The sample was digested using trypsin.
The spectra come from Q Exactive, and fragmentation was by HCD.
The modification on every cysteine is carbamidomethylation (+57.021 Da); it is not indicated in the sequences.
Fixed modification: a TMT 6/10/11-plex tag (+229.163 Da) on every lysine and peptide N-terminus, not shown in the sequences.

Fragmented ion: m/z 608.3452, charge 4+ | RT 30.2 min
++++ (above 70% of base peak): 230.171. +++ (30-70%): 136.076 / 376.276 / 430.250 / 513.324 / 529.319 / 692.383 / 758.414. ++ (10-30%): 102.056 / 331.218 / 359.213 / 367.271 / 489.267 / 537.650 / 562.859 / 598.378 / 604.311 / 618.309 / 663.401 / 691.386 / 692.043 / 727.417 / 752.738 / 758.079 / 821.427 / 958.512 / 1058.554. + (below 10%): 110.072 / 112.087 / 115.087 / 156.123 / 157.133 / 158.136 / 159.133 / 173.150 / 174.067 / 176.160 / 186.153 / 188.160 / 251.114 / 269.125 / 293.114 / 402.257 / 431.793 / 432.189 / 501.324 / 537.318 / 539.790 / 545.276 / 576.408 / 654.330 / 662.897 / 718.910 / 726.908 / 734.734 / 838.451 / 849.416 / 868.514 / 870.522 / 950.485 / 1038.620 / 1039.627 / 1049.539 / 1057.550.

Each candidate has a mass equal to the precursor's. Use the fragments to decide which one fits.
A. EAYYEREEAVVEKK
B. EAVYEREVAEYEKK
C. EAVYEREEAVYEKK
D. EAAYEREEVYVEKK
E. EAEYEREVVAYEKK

Choice C, EAVYEREEAVYEKK. Series b and y, matched ions: 7 for A, 15 for B, 18 for C, 8 for D and 10 for E.

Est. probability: 0.99
What each peak is: 102.056 (imm. E); 112.087 (imm. R-NH3); 136.076 (imm. Y); 230.171 (intact tag); 293.114 (int. YE); 331.218 (a1); 359.213 (b1); 367.271 (y2^2+); 376.276 (y1); 402.257 (a2); 430.250 (b2); 431.793 (y3^2+); 489.267 (b6^2+); 501.324 (a3); 513.324 (y4^2+); 529.319 (b3); 537.318 (y9^3+); 545.276 (b7-NH3^2+); 562.859 (y5^2+); 598.378 (y6^2+); 618.309 (b8^2+); 662.897 (y7^2+); 663.401 (y7^2+ M+1); 691.386 (y13^3+); 692.383 (b4); 718.910 (y8-NH3^2+); 727.417 (y8^2+); 821.427 (b5); 849.416 (b12^2+)